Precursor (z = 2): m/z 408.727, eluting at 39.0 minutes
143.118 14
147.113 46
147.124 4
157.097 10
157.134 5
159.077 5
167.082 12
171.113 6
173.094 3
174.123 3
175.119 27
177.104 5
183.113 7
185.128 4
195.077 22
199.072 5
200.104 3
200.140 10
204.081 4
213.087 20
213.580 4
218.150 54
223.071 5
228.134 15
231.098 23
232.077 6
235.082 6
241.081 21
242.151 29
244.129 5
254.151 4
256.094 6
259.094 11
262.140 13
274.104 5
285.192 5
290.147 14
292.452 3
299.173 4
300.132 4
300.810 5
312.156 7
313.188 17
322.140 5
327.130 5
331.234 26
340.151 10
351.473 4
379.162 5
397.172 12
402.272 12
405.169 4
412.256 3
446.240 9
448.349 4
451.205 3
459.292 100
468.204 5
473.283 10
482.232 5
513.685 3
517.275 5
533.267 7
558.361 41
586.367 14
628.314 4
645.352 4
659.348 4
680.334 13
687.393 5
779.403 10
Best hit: EEVGALAK
Reliability: confident
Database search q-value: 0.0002; Order taken from the database: none
Explained peaks: 147.11 (y1) | 157.10 (int VG) | 157.13 (int AL-28) | 185.13 (int AL) | 200.14 (y2-18) | 218.15 (y2) | 228.13 (int VGA) | 231.10 (a2) | 241.08 (b2-18) | 242.15 (int GAL) | 259.09 (b2) | 313.19 (int GALA) | 331.23 (y3) | 340.15 (b3-18) | 397.17 (b4-18) | 402.27 (y4) | 459.29 (y5) | 468.20 (b5-18) | 558.36 (y6)

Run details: The sample under study is from Rattus norvegicus. The sample: strain: Sprague-Dawley; material: liver; treatment: disulfiram; dose: 100 mg/kg body weight; medium: standard diet; time: 12 weeks. Proteins were subjected to digestion with trypsin. The instrument in this experiment was Q Exactive; ions were fragmented by HCD.